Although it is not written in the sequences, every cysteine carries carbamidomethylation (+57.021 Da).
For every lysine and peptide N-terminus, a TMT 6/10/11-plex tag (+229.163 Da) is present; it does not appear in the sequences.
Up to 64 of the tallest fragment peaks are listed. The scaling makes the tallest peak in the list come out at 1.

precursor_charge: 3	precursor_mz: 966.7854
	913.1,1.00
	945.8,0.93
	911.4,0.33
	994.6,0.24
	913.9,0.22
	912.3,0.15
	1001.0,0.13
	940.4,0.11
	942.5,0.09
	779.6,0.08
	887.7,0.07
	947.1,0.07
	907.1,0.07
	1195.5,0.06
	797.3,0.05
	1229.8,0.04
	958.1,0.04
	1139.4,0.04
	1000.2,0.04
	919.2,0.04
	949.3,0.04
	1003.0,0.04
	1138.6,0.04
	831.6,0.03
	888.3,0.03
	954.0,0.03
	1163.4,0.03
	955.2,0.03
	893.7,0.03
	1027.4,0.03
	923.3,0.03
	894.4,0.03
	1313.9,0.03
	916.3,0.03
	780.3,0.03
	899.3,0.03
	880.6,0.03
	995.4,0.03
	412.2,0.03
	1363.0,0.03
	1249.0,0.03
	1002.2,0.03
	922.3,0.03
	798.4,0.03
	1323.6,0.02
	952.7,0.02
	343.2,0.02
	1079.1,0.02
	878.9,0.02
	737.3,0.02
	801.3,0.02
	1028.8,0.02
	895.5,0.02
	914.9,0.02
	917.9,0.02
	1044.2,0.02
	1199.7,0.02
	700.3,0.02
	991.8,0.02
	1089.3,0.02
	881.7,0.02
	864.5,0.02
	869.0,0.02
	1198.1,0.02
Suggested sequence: LS(ph)LM(ox)EPESEFRDIDNPPAEVER - 98%
Molecular formula: C118[13C]4H194N30[15N]O46PS; Calculated mass: 2897.3357 Da; Share of listed intensity explained: 45%; Species: Homo sapiens; Observed mass: 2897.334 Da; Residues the ladder does not order: S2-L3, M4-E5, P6-E9, F10-D12, I13-D14, P17-R22
Peak identities:
	913.1,1.00 unassigned
	945.8,0.93 b14-H3PO4^2+
	911.4,0.33 y8
	994.6,0.24 b14^2+
	913.9,0.22 unassigned
	912.3,0.15 y8 iso1
	1001.0,0.13 y17^2+
	940.4,0.11 unassigned
	942.5,0.09 unassigned
	779.6,0.08 y13^2+
	887.7,0.07 unassigned
	947.1,0.07 unassigned
	907.1,0.07 unassigned
	1195.5,0.06 unassigned
	797.3,0.05 y7
	1229.8,0.04 unassigned
	958.1,0.04 unassigned
	1139.4,0.04 unassigned
	1000.2,0.04 unassigned
	919.2,0.04 unassigned
	949.3,0.04 unassigned
	1003.0,0.04 unassigned
	1138.6,0.04 y19^2+
	831.6,0.03 b12-H3PO4^2+
	888.3,0.03 unassigned
	954.0,0.03 unassigned
	1163.4,0.03 unassigned
	955.2,0.03 unassigned
	893.7,0.03 unassigned
	1027.4,0.03 unassigned
	923.3,0.03 unassigned
	894.4,0.03 y8-NH3
	1313.9,0.03 b21-H3PO4^2+
	916.3,0.03 unassigned
	780.3,0.03 y7-NH3
	899.3,0.03 b5
	880.6,0.03 b12^2+
	995.4,0.03 unassigned
	412.2,0.03 b2-H3PO4
	1363.0,0.03 unassigned
	1249.0,0.03 unassigned
	1002.2,0.03 unassigned
	922.3,0.03 unassigned
	798.4,0.03 y7 iso1
	1323.6,0.02 unassigned
	952.7,0.02 unassigned
	343.2,0.02 b1
	1079.1,0.02 unassigned
	878.9,0.02 unassigned
	737.3,0.02 unassigned
	801.3,0.02 b5-H3PO4
	1028.8,0.02 unassigned
	895.5,0.02 unassigned
	914.9,0.02 unassigned
	917.9,0.02 unassigned
	1044.2,0.02 unassigned
	1199.7,0.02 b19-H3PO4^2+
	700.3,0.02 y6
	991.8,0.02 unassigned
	1089.3,0.02 unassigned
	881.7,0.02 unassigned
	864.5,0.02 unassigned
	869.0,0.02 unassigned
	1198.1,0.02 unassigned

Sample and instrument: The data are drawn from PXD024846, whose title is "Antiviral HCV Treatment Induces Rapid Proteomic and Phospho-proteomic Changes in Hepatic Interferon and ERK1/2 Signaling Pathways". The sample is from Homo sapiens. Experimental condition: material: liver biopsy; clinical group: chronic hepatitis C virus infection; treatment: before and after direct-acting antiviral therapy mixed in TMT plex. The data come from Orbitrap Fusion. Fragment tolerance: 0.5 m/z.